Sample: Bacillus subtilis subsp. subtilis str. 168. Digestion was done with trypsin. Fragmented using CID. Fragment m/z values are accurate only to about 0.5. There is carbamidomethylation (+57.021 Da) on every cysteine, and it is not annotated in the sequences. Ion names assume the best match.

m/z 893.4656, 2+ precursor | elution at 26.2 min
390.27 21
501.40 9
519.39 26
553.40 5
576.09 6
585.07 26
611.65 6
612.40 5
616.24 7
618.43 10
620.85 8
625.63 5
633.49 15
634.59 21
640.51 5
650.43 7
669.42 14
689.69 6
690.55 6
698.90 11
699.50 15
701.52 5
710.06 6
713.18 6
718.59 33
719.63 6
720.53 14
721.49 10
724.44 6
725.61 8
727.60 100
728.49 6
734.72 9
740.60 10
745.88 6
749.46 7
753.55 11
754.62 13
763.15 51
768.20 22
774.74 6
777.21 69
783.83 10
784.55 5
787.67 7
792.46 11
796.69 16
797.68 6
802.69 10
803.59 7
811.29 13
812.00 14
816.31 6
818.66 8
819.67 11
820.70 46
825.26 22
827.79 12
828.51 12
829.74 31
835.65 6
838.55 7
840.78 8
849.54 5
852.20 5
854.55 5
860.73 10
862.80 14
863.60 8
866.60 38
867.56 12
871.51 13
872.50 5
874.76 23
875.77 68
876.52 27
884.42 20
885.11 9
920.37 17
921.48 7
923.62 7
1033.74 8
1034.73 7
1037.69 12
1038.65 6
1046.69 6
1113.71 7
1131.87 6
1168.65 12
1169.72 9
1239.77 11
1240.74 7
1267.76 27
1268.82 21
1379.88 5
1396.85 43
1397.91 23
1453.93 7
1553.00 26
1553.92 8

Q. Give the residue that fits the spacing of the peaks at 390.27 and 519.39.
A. The gap comes to 129.12. The residue that fits is glutamate (E), residue mass 129.04.

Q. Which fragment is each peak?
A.
m/z 390.27: y4
m/z 501.40: y5-H2O
m/z 519.39: y5
m/z 553.40: b5
m/z 585.07: b11++
m/z 612.40: a6
m/z 618.43: y6
m/z 634.59: b12++
m/z 640.51: b6
m/z 718.59: b14-H2O++
m/z 725.61: a7
m/z 727.60: b14++
m/z 749.46: y7
m/z 753.55: b7
m/z 777.21: b15++
m/z 796.69: y15++
m/z 820.70: b16++
m/z 825.26: y16++
m/z 838.55: a8
m/z 849.54: b8-NH3
m/z 866.60: b8
m/z 867.56: b8 13C
m/z 884.42: precursor-H2O++
m/z 923.62: b9
m/z 1033.74: y10
m/z 1037.69: b10
m/z 1038.65: b10 13C
m/z 1168.65: b11
m/z 1169.72: b11 13C
m/z 1239.77: a12
m/z 1267.76: b12
m/z 1268.82: b12 13C
m/z 1379.88: b13-NH3
m/z 1396.85: b13
m/z 1397.91: b13 13C
m/z 1453.93: b14
m/z 1553.00: b15
m/z 1553.92: b15 13C

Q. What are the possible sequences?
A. HGTTRSLLGNMVEGVSK, 0.99